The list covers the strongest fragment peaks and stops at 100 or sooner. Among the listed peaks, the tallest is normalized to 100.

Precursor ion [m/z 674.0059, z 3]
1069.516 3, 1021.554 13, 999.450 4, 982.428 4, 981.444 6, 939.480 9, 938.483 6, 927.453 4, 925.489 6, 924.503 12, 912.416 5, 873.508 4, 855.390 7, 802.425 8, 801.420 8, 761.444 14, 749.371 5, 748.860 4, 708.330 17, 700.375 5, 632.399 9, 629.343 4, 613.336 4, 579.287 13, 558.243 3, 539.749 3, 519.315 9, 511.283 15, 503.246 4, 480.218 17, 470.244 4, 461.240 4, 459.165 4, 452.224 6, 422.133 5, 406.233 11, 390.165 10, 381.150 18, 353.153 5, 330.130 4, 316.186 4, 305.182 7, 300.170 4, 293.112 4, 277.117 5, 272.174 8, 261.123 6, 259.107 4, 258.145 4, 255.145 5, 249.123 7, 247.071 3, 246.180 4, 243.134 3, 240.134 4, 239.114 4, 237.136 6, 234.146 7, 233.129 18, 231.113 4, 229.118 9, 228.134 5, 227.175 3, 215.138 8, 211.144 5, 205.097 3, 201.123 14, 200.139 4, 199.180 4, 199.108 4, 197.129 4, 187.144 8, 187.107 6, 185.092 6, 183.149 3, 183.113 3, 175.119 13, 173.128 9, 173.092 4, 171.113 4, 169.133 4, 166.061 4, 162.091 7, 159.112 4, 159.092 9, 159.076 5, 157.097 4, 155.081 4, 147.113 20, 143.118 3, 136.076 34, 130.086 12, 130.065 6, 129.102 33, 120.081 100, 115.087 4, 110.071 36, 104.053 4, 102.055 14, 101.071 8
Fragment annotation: 147.113 = y1, 234.146 = y2, 305.182 = y3, 406.233 = y4, 519.315 = y5, 632.399 = y6, 761.444 = y7, 924.503 = y8, 1021.554 = y9, 511.283 = y9²⁺, 381.150 = b4, 480.218 = b5, 579.287 = b6, 708.330 = b7, 855.390 = b8, 912.416 = b9, 999.450 = b10, 129.102 = y1-H2O, 130.086 = y1-NH3, 981.444 = b10-H2O, 539.749 = b11-H2O²⁺, 159.076 = a2, 353.153 = a4, 452.224 = a5, 155.081 = internal TA-H2O, 157.097 = internal SP-CO, 173.092 = internal TA, 185.092 = internal SP, 187.144 = internal LT-CO, 197.129 = internal LT-H2O, 199.180 = internal LL-CO, 201.123 = internal VE-CO, 205.097 = internal FG, 215.138 = internal LT, 227.175 = internal LL, 229.118 = internal VE, 233.129 = internal PY-CO, 237.136 = internal HV, 243.134 = internal EL, 249.123 = internal EF-CO, 259.107 = internal EF-H2O, 261.123 = internal PY, 277.117 = internal EF, 293.112 = internal YE, 390.165 = internal PYE, 503.246 = internal PYEL, 102.055 = immonium E, 110.071 = immonium H, 120.081 = immonium F, 136.076 = immonium Y
Assignment: DAGHVVEFGSPYELLTASK
Posterior probability: 99%
Also possible: nothing close
PTMs: none
Calculated monoisotopic mass: 2018.9949 Da
Precursor error: +0.5 ppm
Precursor neutral mass: 2018.996 Da
Peptide ends: one end was not made by the enzyme
Order not fixed by the main ion series: D1-H4

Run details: Taxon: Drosophila melanogaster. Protein digestion was performed with trypsin. Instrument: Q Exactive (fragmentation by HCD).